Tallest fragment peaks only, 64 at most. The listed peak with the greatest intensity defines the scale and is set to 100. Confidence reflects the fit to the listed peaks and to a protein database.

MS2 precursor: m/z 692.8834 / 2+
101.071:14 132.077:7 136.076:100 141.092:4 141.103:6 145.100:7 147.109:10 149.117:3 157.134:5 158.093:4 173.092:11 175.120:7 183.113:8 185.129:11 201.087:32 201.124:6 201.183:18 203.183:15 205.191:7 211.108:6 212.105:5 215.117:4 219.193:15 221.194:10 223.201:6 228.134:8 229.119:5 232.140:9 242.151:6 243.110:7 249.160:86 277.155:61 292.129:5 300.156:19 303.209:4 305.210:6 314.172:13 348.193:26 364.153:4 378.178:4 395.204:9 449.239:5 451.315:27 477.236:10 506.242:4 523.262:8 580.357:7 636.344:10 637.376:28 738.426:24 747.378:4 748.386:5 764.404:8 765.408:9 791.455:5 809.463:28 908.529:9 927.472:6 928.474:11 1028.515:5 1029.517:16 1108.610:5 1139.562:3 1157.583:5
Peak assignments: y1 +K[iTRAQ8plex] at 451.315, y2 +E at 580.357, y3 +G at 637.376, y4 +T at 738.426, y5 +A at 809.463, y6 +V at 908.529, y8 +AE at 1108.610, b2 +YL at 277.155, b3 +A at 348.193, b4 +E at 477.236, b7 +VAT at 748.386, y5-18 at 791.455, a2 at 249.160, a4 at 449.239, internal-LA-28 at 157.134, internal-AT at 173.092, internal-LA at 185.129, internal-AE at 201.087, internal-EV-28 at 201.124, internal-EV-18 at 211.108, internal-EV at 229.119, internal-AEV at 300.156, internal-LAE at 314.172, Y immonium at 136.076, intact tag at 305.210
Sequences that fit: {"YLAEVATGEK[iTRAQ8plex]": 0.99}
Elemental formula: C55[13C]7H101N14[15N]O20
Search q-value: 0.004
Source protein: Tyrosine 3-monooxygenase/tryptophan 5-monooxygenase activation protein gamma (YWHAG, A0A452G3B3)
Protein positions: 133-142
Protein's organism: Capra hircus
Precursor neutral mass: 1383.752 Da

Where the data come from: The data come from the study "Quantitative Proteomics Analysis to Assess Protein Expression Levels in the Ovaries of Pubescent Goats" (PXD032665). Organism(s): Capra hircus. Conditions of this sample: strain: Anhui white goat; material: ovary; itraq mix: prepubertal and pubertal ovaries. The protease here was trypsin. The peptides were measured on Q Exactive HF.